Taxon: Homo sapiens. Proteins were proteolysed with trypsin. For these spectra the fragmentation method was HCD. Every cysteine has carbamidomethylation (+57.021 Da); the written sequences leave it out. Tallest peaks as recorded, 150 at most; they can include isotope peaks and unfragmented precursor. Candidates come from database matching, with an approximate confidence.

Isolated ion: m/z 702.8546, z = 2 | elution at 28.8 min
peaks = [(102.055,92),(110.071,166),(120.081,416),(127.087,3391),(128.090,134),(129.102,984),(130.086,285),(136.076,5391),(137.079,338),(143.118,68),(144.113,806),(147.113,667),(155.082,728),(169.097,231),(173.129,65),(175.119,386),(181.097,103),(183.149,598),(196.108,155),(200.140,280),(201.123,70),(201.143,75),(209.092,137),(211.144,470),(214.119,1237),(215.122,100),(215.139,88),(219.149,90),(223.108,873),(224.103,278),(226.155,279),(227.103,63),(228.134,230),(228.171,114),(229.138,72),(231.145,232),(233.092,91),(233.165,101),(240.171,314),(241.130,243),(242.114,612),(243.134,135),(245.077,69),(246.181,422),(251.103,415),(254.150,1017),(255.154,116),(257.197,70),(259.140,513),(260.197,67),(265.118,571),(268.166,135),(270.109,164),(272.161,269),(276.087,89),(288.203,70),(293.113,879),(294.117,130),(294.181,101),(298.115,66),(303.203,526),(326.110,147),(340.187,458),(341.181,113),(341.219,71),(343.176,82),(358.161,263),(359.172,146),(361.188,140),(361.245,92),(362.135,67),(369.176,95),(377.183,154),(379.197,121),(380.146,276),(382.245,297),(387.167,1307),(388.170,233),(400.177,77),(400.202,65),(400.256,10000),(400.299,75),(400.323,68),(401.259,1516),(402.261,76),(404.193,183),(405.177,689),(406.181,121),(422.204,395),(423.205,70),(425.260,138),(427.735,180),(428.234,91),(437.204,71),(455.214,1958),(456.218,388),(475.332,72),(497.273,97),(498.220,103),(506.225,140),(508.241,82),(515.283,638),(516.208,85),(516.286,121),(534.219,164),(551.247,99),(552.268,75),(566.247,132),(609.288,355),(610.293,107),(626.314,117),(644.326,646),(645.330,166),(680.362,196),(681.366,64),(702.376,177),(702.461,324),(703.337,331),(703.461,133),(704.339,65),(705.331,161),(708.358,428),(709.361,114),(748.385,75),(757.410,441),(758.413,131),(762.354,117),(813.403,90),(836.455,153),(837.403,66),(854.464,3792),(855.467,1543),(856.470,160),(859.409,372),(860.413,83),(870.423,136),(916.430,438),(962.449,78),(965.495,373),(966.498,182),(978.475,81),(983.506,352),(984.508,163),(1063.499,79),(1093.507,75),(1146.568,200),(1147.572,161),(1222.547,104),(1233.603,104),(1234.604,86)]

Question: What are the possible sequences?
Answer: [Carbamyl]-KSYEPLEDPGVK
Chance of being right: 99%

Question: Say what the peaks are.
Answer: 102.055 is immonium E, 127.087 is internal PG-CO, 128.090 is internal PG-CO isotope, 129.102 is y1-H2O, 130.086 is y1-NH3, 136.076 is immonium Y, 137.079 is immonium Y isotope, 144.113 is a1, 147.113 is y1, 155.082 is internal PG, 183.149 is internal PL-CO, 209.092 is internal EP-H2O, 211.144 is internal PL, 215.139 is internal LE-CO, 223.108 is internal SY-CO, 227.103 is internal EP, 228.171 is y2-H2O, 231.145 is a2, 233.092 is internal SY-H2O, 241.130 is b2-H2O, 242.114 is b2-NH3, 243.134 is internal LE, 245.077 is internal ED, 246.181 is y2, 251.103 is internal SY, 254.150 is internal PGV, 255.154 is internal PGV isotope, 259.140 is b2, 265.118 is internal YE-CO, 270.109 is internal DPG, 293.113 is internal YE, 294.117 is internal YE isotope, 303.203 is y3, 340.187 is internal EPL, 358.161 is internal LED, 362.135 is internal SYE-H2O, 369.176 is internal DPGV, 380.146 is internal SYE, 382.245 is y4-H2O, 400.256 is y4, 401.259 is y4 isotope, 402.261 is y4 2nd isotope, 404.193 is b3-H2O, 405.177 is b3-NH3, 406.181 is b3-NH3 isotope, 422.204 is b3, 423.205 is b3 isotope, 427.735 is y8(2+), 428.234 is y8(2+) isotope, 437.204 is b7-NH3(2+), 455.214 is internal PLED, 456.218 is internal PLED isotope, 497.273 is y5-H2O, 515.283 is y5, 516.286 is y5 isotope, 534.219 is b4-NH3, 551.247 is b4, 552.268 is internal PLEDP, 609.288 is internal PLEDPG, 610.293 is internal PLEDPG isotope, 626.314 is y6-H2O, 644.326 is y6, 645.330 is y6 isotope, 757.410 is y7, 758.413 is y7 isotope, 836.455 is y8-H2O, 854.464 is y8, 855.467 is y8 isotope, 856.470 is y8 2nd isotope, 965.495 is y9-H2O, 966.498 is y9-H2O isotope, 983.506 is y9, 984.508 is y9 isotope, 1146.568 is y10, 1147.572 is y10 isotope, 1233.603 is y11, 1234.604 is y11 isotope